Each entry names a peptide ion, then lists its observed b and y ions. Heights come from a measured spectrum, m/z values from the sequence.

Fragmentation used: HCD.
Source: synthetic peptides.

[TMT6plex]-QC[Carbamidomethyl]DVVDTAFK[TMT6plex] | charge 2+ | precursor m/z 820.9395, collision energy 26
358.229  40 [b(1)+] | 376.276  41 [y(1)+] | 518.259  13 [b(2)+] | 523.344  28 [y(2)+] |
594.381  18 [y(3)+] | 633.286  94 [b(3)+] | 695.429  100 [y(4)+] | 732.355  28 [b(4)+] |
810.456  32 [y(5)+] | 831.423  30 [b(5)+] | 909.524  29 [y(6)+] | 946.450  100 [b(6)+] |
1008.593  62 [y(7)+] | 1047.498  13 [b(7)+] | 1118.535  18 [b(8)+] | 1123.620  13 [y(8)+] |
1265.603  19 [b(9)+] | 1283.650  31 [y(9)+]

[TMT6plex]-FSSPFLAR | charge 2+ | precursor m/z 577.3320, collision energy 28
175.119  100 [y(1)+] | 246.156  6 [y(2)+] | 359.240  2 [y(3)+] | 377.239  31 [b(1)+] |
464.271  11 [b(2)+] | 551.303  21 [b(3)+] | 603.361  14 [y(5)+] | 690.393  7 [y(6)+] |
777.425  24 [y(7)+] | 795.424  37 [b(5)+] | 908.508  24 [b(6)+] | 979.545  30 [b(7)+]

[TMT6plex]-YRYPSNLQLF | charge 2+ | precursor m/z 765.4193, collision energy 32
166.086  5 [y(1)+] | 279.170  5 [y(2)+] | 505.766  10 [b(6)++] | 549.335  3 [b(2)+] |
562.309  13 [b(7)++] | 626.338  100 [b(8)++] | 682.880  33 [b(9)++] | 712.398  2 [b(3)+] |
896.483  1 [b(5)+] | 1010.526  7 [b(6)+] | 1123.610  9 [b(7)+] | 1137.605  2 [y(9)+] |
1251.668  12 [b(8)+]

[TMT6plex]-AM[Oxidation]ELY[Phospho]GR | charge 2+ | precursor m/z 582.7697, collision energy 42
175.119  100 [y(1)+] | 232.140  28 [y(2)+] | 301.207  89 [b(1)+] | 448.243  13 [b(2)+] |
475.170  26 [y(3)+] | 577.285  37 [b(3)+] | 588.254  75 [y(4)+] | 690.369  19 [b(4)+] |
717.297  26 [y(5)+] | 990.421  5 [b(6)+]

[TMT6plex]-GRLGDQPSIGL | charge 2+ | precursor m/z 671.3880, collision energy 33
132.102  3 [y(1)+] | 189.123  12 [y(2)+] | 302.207  8 [y(3)+] | 364.716  73 [b(5)++] |
389.239  2 [y(4)+] | 428.746  31 [b(6)++] | 443.293  4 [b(2)+] | 477.272  15 [b(7)++] |
486.292  22 [y(5)+] | 520.788  100 [b(8)++] | 556.377  1 [b(3)+] | 577.330  84 [b(9)++] |
605.841  60 [b(10)++] | 613.398  1 [b(4)+] | 614.351  27 [y(6)+] | 728.425  68 [b(5)+] |
856.484  13 [b(6)+] | 1040.569  8 [b(8)+] | 1153.653  2 [b(9)+]

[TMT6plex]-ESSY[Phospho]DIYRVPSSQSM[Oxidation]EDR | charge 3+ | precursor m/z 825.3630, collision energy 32
175.119  100 [y(1)+] | 290.146  55 [y(2)+] | 359.213  33 [b(1)+] | 419.188  6 [y(3)+] |
446.245  7 [b(2)+] | 526.719  11 [y(9)++] | 533.277  3 [b(3)+] | 654.304  9 [y(11)++] |
662.295  88 [b(8)++] | 711.829  55 [b(9)++] | 735.836  14 [y(12)++] | 792.378  77 [y(13)++] |
847.387  5 [b(12)++] | 868.346  4 [y(7)+] | 891.333  82 [b(5)+] | 911.417  10 [b(13)++] |
954.933  5 [b(14)++] | 1004.418  20 [b(6)+] | 1052.431  32 [y(9)+] | 1058.438  6 [y(17)++] |
1092.972  7 [b(16)++] | 1150.485  19 [b(17)++] | 1151.500  24 [y(10)+] | 1167.481  7 [b(7)+]

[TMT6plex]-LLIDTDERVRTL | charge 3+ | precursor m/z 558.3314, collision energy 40
132.102  5 [y(1)+] | 233.150  5 [y(2)+] | 322.714  15 [y(5)++] | 343.254  47 [b(1)+] |
387.235  100 [y(6)++] | 389.251  7 [y(3)+] | 456.338  62 [b(2)+] | 488.319  15 [y(4)+] |
495.272  31 [y(8)++] | 552.786  2 [y(9)++] | 569.422  19 [b(3)+] | 593.337  4 [b(8)++] |
609.328  7 [y(10)++] | 642.872  2 [b(9)++] | 665.870  6 [y(11)++] | 684.449  46 [b(4)+] |
773.463  3 [y(6)+] | 785.497  3 [b(5)+] | 900.524  24 [b(6)+]

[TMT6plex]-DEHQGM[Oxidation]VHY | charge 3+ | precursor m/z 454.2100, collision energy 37
182.081  10 [y(1)+] | 306.153  16 [b(3)++] | 319.140  35 [y(2)+] | 345.197  55 [b(1)+] |
370.182  28 [b(4)++] | 398.693  71 [b(5)++] | 418.208  7 [y(3)+] | 472.211  27 [b(6)++] |
474.240  100 [b(2)+] | 521.745  2 [b(7)++] | 611.299  51 [b(3)+] | 622.265  5 [y(5)+] |
739.357  4 [b(4)+] | 796.379  5 [b(5)+] | 943.414  2 [b(6)+]

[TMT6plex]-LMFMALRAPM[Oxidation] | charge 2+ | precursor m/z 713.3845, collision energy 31
166.053  7 [y(1)+] | 263.106  79 [y(2)+] | 334.143  21 [y(3)+] | 343.254  91 [b(1)+] |
474.295  50 [b(2)+] | 546.817  100 [b(7)++] | 582.335  55 [b(8)++] | 603.328  9 [y(5)+] |
621.363  28 [b(3)+] | 630.862  27 [b(9)++] | 674.365  20 [y(6)+] | 752.404  23 [b(4)+] |
805.406  21 [y(7)+] | 823.441  41 [b(5)+] | 936.525  24 [b(6)+] | 952.474  25 [y(8)+] |
1083.515  33 [y(9)+]